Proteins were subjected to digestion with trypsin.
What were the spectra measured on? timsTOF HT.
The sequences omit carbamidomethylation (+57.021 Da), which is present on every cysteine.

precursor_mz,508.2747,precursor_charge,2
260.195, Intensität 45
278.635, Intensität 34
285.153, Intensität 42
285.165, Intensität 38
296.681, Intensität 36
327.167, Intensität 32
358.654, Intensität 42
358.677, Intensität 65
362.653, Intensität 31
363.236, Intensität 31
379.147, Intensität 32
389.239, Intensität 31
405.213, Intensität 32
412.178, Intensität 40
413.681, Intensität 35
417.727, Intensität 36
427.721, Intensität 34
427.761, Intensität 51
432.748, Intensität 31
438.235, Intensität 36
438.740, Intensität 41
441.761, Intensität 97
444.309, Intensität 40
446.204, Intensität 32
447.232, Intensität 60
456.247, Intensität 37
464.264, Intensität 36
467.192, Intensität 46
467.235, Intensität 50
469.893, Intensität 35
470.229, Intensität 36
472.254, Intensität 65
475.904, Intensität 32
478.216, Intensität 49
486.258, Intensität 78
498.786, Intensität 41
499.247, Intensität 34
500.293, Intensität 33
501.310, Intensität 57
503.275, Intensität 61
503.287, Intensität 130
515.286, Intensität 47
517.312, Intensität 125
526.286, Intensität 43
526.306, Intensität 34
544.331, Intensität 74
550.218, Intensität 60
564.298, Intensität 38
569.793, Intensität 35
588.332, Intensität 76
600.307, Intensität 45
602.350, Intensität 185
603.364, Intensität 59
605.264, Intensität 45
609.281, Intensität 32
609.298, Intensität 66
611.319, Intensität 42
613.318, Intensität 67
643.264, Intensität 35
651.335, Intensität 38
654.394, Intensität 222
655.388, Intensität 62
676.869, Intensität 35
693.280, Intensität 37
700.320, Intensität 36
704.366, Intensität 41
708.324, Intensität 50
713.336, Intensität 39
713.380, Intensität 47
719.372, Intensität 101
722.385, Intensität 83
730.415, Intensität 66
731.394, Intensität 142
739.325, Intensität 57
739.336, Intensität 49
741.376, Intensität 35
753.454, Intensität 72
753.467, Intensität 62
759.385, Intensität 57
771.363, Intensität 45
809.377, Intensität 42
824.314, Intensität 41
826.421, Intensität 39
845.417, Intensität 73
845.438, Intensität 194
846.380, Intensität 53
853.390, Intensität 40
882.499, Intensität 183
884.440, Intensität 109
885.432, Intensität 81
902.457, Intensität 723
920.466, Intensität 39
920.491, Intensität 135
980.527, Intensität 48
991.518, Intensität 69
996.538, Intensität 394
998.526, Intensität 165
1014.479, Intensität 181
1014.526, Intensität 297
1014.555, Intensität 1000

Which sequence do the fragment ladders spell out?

For the precursor at m/z 508.2747 in charge state 2+, the neutral mass is 1014.535 Da.

The y-ion series, read from the C-terminus, with a start of 19.018 (water plus a proton):
y2 260.195: +241.177 = tentatively K + L/I, order unknown
y3 389.239: +129.044 = E
y4 503.287: +114.048 = N
y5 602.350: +99.063 = V
y6 731.394: +129.044 = E
y7 845.438: +114.044 = N
y8 902.457: +57.019 = G
Whole peptide (MH+) minus the last y ion: 113.09 = L/I

That gives LGNEVNE<241.177>; these steps do not settle the rest. Leu and Ile weigh the same, so both are written L.

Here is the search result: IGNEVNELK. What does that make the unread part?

Gap 241.177 -> LK (241.179)
The peptide's calculated mass is 1014.535 Da.

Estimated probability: 99%
Identified fragments: 902.457 (y8), 845.438 (y7), 602.350 (y5), 731.394 (y6), 503.287 (y4), 884.440 (y8-H2O), 885.432 (y8-NH3), 486.258 (y4-NH3), 609.298 (b6-H2O), 739.325 (b7-NH3), 713.380 (y6-H2O), 260.195 (y2), 285.153 (b3), 456.247 (internal VNEL), 389.239 (y3)